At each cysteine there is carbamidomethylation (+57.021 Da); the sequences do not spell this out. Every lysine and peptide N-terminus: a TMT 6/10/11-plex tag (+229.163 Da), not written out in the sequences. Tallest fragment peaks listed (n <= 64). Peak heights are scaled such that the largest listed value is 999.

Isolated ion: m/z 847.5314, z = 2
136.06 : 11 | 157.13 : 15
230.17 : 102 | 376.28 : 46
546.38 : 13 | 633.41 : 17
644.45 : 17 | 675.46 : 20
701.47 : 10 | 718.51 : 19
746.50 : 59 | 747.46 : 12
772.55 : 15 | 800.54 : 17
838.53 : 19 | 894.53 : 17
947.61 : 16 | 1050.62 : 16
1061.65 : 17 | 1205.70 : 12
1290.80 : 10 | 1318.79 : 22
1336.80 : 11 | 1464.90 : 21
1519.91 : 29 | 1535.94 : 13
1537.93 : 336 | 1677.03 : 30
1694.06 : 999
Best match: GKGVFNSGLK
Probability correct: 90%
Modified residues: only the fixed ones
Precursor mass error: -0.8 ppm
Observed mass: 1693.048 Da
Order not shown by the fragments: G1-K2
Assignments:
| m/z | ion |
|---|---|
| 1694.06 | parent |
| 230.17 | intact tag |
| 376.28 | y1 |
| 1318.79 | b9 |
| 838.53 | parent-H2O++ |
| 644.45 | b2 |
| 894.53 | y6 |
| 800.54 | b4 |
| 1061.65 | b6 |
| 633.41 | y4 |
| 1050.62 | y8 |
| 947.61 | b5 |
| 772.55 | a4 |
| 546.38 | y3 |
| 747.46 | y5 |
| 1205.70 | b8 |
| 1290.80 | a9 |
| 701.47 | b3 |

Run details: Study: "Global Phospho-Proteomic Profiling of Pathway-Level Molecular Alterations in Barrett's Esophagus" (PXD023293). Sample: Homo sapiens. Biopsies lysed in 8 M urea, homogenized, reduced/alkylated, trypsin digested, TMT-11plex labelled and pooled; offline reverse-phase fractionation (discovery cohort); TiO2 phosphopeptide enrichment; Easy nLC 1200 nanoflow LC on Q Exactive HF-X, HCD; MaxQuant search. Sample details: material: esophageal biopsy; multiplexed: Barrett's esophagus, paired adjacent normal and non-Barrett's control biopsies. The protease here was trypsin. The peptides were measured on Q Exactive HF-X. Peaks come from MaxQuant's processed lists, in which most multiply charged fragments are given as 1+.